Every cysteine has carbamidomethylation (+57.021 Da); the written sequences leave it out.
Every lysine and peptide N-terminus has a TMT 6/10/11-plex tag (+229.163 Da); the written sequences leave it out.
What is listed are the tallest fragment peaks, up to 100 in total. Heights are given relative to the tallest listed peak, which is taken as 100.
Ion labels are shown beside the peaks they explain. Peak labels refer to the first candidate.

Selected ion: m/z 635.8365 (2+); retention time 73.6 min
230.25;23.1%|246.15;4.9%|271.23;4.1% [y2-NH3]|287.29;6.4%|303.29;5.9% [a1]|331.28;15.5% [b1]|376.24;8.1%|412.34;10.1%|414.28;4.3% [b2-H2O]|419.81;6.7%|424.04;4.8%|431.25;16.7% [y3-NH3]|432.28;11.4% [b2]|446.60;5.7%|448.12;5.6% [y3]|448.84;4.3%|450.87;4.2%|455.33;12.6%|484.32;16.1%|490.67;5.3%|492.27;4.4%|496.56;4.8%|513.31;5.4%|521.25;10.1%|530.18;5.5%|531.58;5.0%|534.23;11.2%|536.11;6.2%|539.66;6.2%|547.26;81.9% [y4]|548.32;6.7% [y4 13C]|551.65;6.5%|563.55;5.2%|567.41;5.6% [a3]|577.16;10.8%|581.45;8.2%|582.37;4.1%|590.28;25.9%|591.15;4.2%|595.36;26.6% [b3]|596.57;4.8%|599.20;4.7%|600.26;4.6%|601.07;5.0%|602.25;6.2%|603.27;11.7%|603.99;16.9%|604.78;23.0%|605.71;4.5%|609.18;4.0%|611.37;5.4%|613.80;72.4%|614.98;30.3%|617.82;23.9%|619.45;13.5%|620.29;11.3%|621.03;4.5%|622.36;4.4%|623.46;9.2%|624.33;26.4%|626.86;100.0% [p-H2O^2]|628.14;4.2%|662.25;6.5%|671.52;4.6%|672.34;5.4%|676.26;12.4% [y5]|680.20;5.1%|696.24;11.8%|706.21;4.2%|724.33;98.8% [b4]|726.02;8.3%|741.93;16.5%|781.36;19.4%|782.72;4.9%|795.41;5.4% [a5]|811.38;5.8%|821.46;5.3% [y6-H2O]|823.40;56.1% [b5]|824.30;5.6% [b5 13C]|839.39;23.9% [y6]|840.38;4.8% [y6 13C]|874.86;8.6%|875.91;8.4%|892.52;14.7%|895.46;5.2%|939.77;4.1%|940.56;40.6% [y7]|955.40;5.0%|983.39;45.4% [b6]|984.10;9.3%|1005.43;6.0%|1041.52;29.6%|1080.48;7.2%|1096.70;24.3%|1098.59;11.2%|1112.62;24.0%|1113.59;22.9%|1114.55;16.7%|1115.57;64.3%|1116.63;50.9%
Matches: {"TTYEVCLR": "confident"}
Precursor mass error: -0.4 ppm | Backbone bonds with an ion: 6 of 7 | Order not shown by the fragments: L7-R8

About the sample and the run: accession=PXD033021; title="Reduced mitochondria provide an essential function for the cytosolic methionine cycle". Source organism: Paratrimastix pyriformis. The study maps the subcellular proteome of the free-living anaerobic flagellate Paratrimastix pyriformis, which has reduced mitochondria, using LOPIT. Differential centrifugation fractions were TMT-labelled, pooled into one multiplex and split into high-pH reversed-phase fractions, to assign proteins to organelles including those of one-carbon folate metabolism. Protein cleavage by trypsin. MS2 spectra: CID, acquired on Orbitrap Fusion. The fragment scans are low resolution (about ±0.5 m/z).